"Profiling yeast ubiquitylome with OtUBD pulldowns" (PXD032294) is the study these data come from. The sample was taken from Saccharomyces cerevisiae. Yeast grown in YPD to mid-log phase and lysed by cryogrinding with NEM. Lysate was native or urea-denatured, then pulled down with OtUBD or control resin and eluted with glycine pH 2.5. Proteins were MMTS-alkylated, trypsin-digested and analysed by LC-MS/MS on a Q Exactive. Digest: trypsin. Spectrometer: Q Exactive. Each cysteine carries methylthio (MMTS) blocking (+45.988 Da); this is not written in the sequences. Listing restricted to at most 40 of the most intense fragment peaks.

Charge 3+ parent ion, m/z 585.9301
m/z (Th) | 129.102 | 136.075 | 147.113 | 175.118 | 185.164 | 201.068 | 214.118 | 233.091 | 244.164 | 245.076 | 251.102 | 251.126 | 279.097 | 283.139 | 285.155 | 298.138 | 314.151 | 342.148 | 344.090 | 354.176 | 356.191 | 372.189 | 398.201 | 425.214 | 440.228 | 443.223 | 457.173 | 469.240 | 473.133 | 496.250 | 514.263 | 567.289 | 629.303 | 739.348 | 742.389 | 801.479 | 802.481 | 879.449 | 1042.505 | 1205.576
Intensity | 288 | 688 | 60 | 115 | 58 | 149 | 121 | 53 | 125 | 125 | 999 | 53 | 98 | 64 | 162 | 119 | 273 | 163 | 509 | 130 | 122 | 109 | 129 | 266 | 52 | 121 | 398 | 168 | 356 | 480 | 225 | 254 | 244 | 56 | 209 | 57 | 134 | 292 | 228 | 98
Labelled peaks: y1 +R 175.118; y4 +YQY 629.303; y5 +I 742.389; y6 +H 879.449; y6^2 440.228; y7 +Y 1042.505; y8 +Y 1205.576; y11^2 +GSQ 739.348; b2 +DY 279.097; a2 251.102; imm. Y 136.075
Peptide candidates: {"DYGSQYYHIYQYR": "99%"}
Modifications: none; Matched intensity: 37%; Cleavages seen: 7 of 12; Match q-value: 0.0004; Protein's organism: Saccharomyces cerevisiae; Neutral mass: 1754.768 Da